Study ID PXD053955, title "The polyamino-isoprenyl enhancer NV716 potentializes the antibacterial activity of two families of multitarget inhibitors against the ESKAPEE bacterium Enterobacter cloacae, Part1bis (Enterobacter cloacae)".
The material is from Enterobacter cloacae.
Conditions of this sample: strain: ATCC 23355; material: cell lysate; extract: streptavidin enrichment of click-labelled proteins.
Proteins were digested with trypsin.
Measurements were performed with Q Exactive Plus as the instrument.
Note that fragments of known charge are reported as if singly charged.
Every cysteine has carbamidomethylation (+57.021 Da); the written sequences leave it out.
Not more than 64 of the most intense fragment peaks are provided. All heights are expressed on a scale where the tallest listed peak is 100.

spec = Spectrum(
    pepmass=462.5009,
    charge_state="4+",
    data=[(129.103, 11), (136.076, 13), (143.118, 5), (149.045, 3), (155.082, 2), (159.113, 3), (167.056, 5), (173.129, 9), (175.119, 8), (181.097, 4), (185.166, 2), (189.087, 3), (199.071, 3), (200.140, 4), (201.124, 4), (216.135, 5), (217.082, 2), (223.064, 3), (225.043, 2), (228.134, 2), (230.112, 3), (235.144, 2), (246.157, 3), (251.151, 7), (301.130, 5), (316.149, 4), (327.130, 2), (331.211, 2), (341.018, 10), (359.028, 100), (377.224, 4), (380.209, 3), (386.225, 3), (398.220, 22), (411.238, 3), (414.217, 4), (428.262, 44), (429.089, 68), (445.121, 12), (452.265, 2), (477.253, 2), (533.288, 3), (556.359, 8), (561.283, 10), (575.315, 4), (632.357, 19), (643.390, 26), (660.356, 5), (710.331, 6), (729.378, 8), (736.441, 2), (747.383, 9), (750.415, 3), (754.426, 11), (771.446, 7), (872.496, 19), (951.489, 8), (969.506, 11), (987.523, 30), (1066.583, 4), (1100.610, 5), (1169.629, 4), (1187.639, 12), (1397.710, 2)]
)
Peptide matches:
1. FLHYVSLDTQSKPGVR - confident
Modified residues: none; Monoisotopic mass: 1845.9737 Da; Error: +0.4 ppm; Share of listed intensity explained: 55%; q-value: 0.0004; Protein: Peptidase T (pepT, A0A7H8UJ51); Protein positions: 8-23; Observed mass: 1845.974 Da; Residues the ladder does not order: F1-H3, G14-V15
Peak assignments: 136.076 = imm Y, 155.082 = internal-PG, 173.129 = internal-SL-CO, 175.119 = y1, 189.087 = internal-DT-CO, 199.071 = internal-DT-H2O, 201.124 = internal-SL, 216.135 = internal-SK, 217.082 = internal-DT, 230.112 = internal-TQ, 251.151 = internal-LH, 301.130 = internal-HY, 316.149 = internal-SLD, 331.211 = y3, 377.224 = y7-H2O 2+, 380.209 = b3-H2O, 386.225 = y7 2+, 398.220 = b3, 411.238 = y4-NH3, 414.217 = internal-LHY, 428.262 = y4, 533.288 = a4, 556.359 = y5, 561.283 = b4, 632.357 = a5, 643.390 = y6, 660.356 = b5, 729.378 = b6-H2O, 747.383 = b6, 754.426 = y7-NH3, 771.446 = y7, 872.496 = y8, 969.506 = y9-H2O, 987.523 = y9, 1100.610 = y10, 1169.629 = y11-H2O, 1187.639 = y11